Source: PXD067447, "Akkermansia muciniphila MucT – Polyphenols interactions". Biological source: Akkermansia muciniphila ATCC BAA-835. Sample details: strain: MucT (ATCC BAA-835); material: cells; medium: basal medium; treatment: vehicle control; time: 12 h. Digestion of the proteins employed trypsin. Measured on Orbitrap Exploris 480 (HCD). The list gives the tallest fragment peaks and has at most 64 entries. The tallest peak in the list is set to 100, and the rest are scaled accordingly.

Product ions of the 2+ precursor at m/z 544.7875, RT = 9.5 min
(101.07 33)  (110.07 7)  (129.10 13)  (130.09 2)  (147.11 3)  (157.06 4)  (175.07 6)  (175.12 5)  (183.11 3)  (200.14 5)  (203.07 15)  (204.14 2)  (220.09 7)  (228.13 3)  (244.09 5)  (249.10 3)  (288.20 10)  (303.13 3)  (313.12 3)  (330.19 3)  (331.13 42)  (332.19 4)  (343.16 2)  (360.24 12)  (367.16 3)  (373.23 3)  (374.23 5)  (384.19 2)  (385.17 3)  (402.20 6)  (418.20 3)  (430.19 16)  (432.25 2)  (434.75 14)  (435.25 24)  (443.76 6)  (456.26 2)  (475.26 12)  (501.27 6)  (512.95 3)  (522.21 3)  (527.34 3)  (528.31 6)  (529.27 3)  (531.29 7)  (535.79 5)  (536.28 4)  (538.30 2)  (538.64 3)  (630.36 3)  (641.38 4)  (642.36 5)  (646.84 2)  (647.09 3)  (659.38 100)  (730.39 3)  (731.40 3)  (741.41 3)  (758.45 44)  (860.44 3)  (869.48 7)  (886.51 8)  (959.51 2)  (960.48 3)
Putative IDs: {"SDQVLADRGK": "very strong, 99%"}
Monoisotopic mass: 1087.5622 Da | Matched intensity: 78% | Bonds covered: 8 of 9 | Source protein: Small ribosomal subunit protein uS5 (rpsE, B2UQM7) | Location: 146-155 | Protein's organism: Akkermansia muciniphila | Measured neutral mass: 1087.560 Da | Stretches of unproven order: L5-A6
Interpreted peaks:
101.07  Q immonium
129.10  y1-H2O
130.09  y1-NH3
147.11  y1
175.07  a2
200.14  internal QV-CO
203.07  b2
204.14  y2
228.13  internal QV
244.09  internal DQ
303.13  a3
313.12  b3-H2O
330.19  y6²⁺
331.13  b3
343.16  internal DQV
360.24  y3
402.20  a4
430.19  b4
434.75  y8-H2O²⁺
435.25  y8-NH3²⁺
443.76  y8²⁺
456.26  internal LADR
475.26  y4
501.27  y9²⁺
529.27  y5-NH3
536.28  precursor-NH3²⁺
641.38  y6-H2O
642.36  y6-NH3
659.38  y6
758.45  y7
869.48  y8-NH3
886.51  y8